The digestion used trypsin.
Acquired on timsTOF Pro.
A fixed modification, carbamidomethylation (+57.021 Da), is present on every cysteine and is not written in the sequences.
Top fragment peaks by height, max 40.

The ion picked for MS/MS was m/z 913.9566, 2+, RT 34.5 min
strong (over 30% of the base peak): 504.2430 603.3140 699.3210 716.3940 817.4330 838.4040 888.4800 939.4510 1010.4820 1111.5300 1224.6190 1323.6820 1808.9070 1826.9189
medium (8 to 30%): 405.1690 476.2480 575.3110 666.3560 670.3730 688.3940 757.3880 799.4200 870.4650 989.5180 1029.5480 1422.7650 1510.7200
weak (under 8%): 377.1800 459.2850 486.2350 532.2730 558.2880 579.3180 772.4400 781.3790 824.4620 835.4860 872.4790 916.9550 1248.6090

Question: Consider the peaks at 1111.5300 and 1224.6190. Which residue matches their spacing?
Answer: The separation is 113.0890, consistent with leucine or isoleucine (L/I) at residue mass 113.0841.

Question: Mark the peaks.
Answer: 579.32 [y5], 666.36 [y6], 781.38 [y7], 838.40 [y8], 939.45 [y9], 1010.48 [y10], 1111.53 [y11], 1224.62 [y12], 1323.68 [y13], 1422.77 [y14], 405.17 [b4], 504.24 [b5], 603.31 [b6], 716.39 [b7], 817.43 [b8], 888.48 [b9], 989.52 [b10], 1248.61 [b13], 486.24 [b5-H2O], 799.42 [b8-H2O], 870.47 [b9-H2O], 377.18 [a4], 476.25 [a5], 1826.92 [precursor]

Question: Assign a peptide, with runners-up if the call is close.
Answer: GEAFVVITATGDSTFVGR
Confidence: 99%

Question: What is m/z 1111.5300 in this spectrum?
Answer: mz=1111.5300; ion=y11; description=the last 11 residues (TATGDSTFVGR), charge 1+